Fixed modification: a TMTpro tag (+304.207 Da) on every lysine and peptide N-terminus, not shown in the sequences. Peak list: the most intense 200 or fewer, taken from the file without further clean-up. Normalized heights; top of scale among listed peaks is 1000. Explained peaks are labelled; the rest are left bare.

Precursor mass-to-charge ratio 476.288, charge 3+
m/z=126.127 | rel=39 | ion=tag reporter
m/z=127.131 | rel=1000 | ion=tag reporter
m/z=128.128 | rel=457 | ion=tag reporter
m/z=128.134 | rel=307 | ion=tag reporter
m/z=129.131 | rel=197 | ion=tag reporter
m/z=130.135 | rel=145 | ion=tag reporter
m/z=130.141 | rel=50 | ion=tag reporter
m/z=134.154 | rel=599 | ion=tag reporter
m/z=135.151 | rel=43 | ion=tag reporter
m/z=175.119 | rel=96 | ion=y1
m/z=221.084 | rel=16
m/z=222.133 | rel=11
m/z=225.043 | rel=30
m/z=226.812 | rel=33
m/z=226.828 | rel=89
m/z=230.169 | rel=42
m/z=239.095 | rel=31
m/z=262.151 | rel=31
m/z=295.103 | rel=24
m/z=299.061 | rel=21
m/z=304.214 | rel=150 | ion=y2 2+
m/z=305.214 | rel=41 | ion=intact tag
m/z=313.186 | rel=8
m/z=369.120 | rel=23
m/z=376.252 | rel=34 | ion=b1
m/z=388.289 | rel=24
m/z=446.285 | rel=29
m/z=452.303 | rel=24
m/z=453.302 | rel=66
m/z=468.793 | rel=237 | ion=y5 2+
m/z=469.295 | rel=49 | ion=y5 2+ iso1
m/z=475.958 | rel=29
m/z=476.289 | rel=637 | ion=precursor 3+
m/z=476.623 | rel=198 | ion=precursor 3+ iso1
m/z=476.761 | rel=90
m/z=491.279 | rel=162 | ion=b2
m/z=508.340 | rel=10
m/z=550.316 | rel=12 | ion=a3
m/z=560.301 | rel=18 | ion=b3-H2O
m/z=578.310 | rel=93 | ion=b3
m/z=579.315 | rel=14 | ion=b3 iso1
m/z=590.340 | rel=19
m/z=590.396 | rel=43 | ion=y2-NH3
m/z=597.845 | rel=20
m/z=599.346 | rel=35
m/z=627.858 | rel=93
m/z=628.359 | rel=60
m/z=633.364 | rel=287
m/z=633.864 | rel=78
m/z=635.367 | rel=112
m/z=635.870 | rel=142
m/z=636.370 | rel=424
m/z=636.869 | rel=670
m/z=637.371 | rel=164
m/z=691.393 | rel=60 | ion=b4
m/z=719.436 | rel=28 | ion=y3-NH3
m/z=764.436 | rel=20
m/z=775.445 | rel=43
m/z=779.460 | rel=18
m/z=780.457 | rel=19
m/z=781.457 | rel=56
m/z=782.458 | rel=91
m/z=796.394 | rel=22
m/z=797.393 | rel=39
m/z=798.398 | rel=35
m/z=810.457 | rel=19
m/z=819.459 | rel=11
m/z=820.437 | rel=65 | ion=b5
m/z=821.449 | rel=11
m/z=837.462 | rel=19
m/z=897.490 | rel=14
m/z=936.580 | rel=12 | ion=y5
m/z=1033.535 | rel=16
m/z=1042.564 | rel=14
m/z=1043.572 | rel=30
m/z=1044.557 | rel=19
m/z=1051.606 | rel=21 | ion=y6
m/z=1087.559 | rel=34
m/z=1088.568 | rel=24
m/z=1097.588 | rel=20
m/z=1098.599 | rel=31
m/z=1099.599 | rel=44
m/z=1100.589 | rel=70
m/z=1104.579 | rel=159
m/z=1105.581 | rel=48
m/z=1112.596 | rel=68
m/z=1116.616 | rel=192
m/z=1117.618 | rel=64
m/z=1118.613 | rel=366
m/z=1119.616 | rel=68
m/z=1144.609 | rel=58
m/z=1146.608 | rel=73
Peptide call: ADSLEKR (98%)
Modifications: only the fixed ones
Molecular formula: C49[13C]14H109N13[15N]4O19
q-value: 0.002
Measured neutral mass: 1425.842 Da

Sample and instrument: Proteins were proteolysed with trypsin. Recorded on Orbitrap Fusion Lumos.